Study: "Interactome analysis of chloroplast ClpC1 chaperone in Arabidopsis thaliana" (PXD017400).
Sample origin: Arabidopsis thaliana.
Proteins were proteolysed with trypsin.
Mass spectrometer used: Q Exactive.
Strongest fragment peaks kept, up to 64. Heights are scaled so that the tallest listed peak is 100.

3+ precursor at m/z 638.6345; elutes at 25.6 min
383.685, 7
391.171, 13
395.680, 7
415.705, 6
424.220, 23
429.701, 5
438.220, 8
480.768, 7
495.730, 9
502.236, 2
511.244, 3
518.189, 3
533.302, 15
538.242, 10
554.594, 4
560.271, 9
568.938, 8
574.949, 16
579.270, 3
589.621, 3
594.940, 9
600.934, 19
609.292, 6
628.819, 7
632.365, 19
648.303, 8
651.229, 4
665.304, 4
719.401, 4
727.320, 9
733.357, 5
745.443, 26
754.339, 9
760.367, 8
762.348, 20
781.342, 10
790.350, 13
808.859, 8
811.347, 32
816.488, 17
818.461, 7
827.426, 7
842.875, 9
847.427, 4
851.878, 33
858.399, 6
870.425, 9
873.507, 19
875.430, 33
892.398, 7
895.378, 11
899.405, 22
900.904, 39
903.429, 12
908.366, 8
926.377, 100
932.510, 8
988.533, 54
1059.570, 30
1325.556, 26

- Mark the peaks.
  b8-NH3++ 429.701, b8++ 438.220, y4 538.242, y16+++ 600.934, internal PSYKGD 648.303, y13++ 727.320, y6 754.339, b14++ 762.348, y14++ 808.859, y7 811.347, b8-NH3 858.399, b8 875.430, y16-NH3++ 892.398, y16++ 900.904, y8-H2O 908.366, y8 926.377, y12 1325.556

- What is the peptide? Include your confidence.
  LPSYKGDNIN[Deamidated]GDTFDEK, near certain